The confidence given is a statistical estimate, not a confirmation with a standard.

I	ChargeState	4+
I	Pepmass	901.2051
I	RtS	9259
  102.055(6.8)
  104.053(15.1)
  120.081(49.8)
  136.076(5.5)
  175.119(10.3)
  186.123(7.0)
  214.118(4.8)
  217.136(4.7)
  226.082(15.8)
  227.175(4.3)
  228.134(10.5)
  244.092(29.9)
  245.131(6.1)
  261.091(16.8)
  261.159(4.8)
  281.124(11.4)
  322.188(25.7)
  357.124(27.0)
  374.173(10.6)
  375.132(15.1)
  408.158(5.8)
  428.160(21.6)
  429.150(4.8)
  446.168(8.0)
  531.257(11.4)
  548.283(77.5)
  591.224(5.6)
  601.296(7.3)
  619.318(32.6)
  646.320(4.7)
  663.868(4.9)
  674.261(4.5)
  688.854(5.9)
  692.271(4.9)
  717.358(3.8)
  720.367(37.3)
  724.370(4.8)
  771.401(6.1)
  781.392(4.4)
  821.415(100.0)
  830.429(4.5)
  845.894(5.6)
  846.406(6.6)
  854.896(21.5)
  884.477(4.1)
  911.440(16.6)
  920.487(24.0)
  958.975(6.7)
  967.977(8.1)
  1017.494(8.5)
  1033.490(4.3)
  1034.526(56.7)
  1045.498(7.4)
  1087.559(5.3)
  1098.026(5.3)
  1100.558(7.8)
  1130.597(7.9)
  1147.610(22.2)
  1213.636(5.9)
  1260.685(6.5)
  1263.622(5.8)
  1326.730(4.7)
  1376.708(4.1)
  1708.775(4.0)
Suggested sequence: ENMAYTVEGIRSDIEILMEFLLNVTTAPEFR [0.99]
PTMs: none; Share of listed intensity explained: 87%; Bond coverage: 18 of 30; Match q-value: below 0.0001; Protein: Cytochrome b-c1 complex subunit 2, mitochondrial (Uqcrc2, Q9DB77); Protein positions: 117-147; Species: Mus musculus; Observed mass: 3600.791 Da
Peak identities: y_7 = 821.42, y_4 = 548.28, y_9 = 1034.53, imm(F) = 120.08, y_6 = 720.37, y_5 = 619.32, b_2 = 244.09, b_3-H2O = 357.12, y_2 = 322.19, y_8 = 920.49, y_10 = 1147.61, b_4-H2O = 428.16, b_15++ = 854.90, ME internal = 261.09, b_16++ = 911.44, b_2-H2O = 226.08, imm(M) = 104.05, b_3 = 375.13, y_4-NH3 = 531.26, LME internal = 374.17, LN internal = 228.13, y_1 = 175.12, y_9-NH3 = 1017.49, b_17++ = 967.98, b_4 = 446.17, y_10-NH3 = 1130.60, NV-CO internal = 186.12, a_1 = 102.06, b_17-H2O++ = 958.98, y_11 = 1260.69, LM internal = 245.13, MEF internal = 408.16, b_5-H2O = 591.22, b_15-H2O++ = 845.89, imm(Y) = 136.08, b_19++ = 1098.03, b_6-H2O = 692.27, NV internal = 214.12, b_4-NH3 = 429.15, FL internal = 261.16, LM-CO internal = 217.14, IL internal = 227.18, b_18++ = 1033.49, b_15 = 1708.78

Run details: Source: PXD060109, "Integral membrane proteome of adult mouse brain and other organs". The material is from Mus musculus. Peptides were generated by digestion with trypsin.